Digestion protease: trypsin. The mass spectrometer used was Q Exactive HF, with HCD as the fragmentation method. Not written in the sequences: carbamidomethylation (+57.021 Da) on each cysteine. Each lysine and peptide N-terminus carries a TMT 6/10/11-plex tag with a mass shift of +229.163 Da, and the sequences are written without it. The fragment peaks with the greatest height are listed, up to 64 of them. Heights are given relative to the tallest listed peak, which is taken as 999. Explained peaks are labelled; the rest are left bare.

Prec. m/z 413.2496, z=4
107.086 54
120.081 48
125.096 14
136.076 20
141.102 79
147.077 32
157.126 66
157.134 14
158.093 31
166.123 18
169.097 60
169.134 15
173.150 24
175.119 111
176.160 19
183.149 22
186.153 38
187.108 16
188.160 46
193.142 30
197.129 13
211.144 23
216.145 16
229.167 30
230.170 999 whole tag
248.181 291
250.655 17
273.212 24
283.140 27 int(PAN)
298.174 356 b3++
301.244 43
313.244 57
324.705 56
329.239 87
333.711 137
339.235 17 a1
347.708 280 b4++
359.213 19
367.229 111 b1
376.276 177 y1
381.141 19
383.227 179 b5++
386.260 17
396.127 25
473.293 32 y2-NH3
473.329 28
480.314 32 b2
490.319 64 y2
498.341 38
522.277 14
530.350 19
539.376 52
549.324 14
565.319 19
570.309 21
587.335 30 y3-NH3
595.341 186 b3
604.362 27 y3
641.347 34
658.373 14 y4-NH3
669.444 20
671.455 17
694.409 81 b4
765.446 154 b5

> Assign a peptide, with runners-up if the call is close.
HIDVAIPANNK
Confidence: very strong, 99%

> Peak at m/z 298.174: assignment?
You are looking at b3++ at m/z 298.174, which corresponds to the first 3 residues (HID), charge 2+.

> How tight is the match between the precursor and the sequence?
A theoretical m/z of 413.2489 puts the error at +1.6 ppm.